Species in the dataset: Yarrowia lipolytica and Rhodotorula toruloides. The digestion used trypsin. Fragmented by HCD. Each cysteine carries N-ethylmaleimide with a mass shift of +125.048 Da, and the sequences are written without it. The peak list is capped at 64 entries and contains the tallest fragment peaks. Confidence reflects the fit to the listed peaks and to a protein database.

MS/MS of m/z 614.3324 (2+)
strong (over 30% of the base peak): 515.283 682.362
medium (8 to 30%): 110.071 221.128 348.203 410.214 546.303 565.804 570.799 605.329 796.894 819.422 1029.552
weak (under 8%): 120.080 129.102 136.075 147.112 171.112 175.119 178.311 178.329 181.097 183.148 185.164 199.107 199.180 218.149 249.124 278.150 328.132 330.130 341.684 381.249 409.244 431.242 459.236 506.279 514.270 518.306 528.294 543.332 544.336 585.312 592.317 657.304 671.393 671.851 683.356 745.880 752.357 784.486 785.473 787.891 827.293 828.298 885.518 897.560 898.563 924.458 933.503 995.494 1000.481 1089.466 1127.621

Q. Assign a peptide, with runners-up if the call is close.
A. PTPLHPAPNQR
Estimated probability: 99%

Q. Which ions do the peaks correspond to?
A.
682.362,y6
515.283,y9++
605.329,p-H2O++
410.214,y7++
819.422,y7
546.303,b5
110.071,immonium H
1029.552,y9
348.203,internal PLH
565.804,y10++
528.294,b5-H2O
518.306,a5
171.112,a2
278.150,b3-H2O
514.270,y4
409.244,b4
175.119,y1
585.312,y5
199.107,b2
341.684,y6++
181.097,b2-H2O
381.249,a4

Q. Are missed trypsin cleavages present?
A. None.

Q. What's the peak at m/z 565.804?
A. The signal at m/z 565.804 is annotated y10++: the last 10 residues (TPLHPAPNQR), charge 2+.

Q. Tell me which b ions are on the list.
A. b2, b4 and b5.

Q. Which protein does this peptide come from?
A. BY PROTMAP: gi|342319034|gb|EGU10986.1| Vacuolar protein sorting-associated protein 45 [Rhodotorula glutinis ATCC 204091] (FGENESH: predicted gene_14.73, A0A0K3CPN8, Rhodotorula toruloides), residues 401 to 411 (other genes whose proteins hold it: 2).